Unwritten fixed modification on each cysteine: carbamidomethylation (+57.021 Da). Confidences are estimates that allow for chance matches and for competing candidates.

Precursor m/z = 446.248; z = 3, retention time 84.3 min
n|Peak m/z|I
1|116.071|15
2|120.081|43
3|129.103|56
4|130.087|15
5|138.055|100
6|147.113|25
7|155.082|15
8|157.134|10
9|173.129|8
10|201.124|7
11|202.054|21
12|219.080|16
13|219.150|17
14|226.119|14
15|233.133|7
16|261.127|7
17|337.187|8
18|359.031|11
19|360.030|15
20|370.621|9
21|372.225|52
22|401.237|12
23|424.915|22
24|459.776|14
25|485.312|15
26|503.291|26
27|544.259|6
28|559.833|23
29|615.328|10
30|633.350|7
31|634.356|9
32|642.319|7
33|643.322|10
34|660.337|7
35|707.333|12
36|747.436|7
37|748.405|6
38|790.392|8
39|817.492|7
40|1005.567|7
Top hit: AM[Oxidation]LSTGFKIPQK (confidence 0.99)
Formula: C60H101N15O17S
Explained intensity: 51%
Bond coverage: 8 of 11
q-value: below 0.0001
Source protein: Carbamoyl-phosphate synthase [ammonia], mitochondrial (Cps1, Q8C196)
Precursor neutral mass: 1335.722 Da
Order not fixed by the main ion series: G6-K8, P10-Q11
Identified fragments: 147.113 y1 | 372.225 y3 | 485.312 y4 | 817.492 y7 | 459.776 y8++ | 1005.567 y9 | 503.291 y9++ | 559.833 y10++ | 633.350 y11++ | 219.080 b2 | 129.103 y1-H2O | 130.087 y1-NH3 | 155.082 b2-CH4SO | 660.337 b7-CH4SO | 424.915 p-CH4SO+++ | 120.081 Imm-F

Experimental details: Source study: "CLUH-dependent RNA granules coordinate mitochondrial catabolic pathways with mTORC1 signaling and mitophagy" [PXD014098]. The sample is from Mus musculus. The study asks how the mRNA-binding protein CLUH organises mitochondrial metabolism in liver cells in response to nutrients. Label-free proteomics compared primary hepatocytes from liver-specific Cluh knockout mice and wild-type littermates, under basal glucose-rich medium and after 2 h of HBSS starvation. Recorded for this sample: material: primary hepatocytes; genotype: liver-specific Cluh knockout. Protease: trypsin. Fragmentation: HCD; instrument: Q Exactive.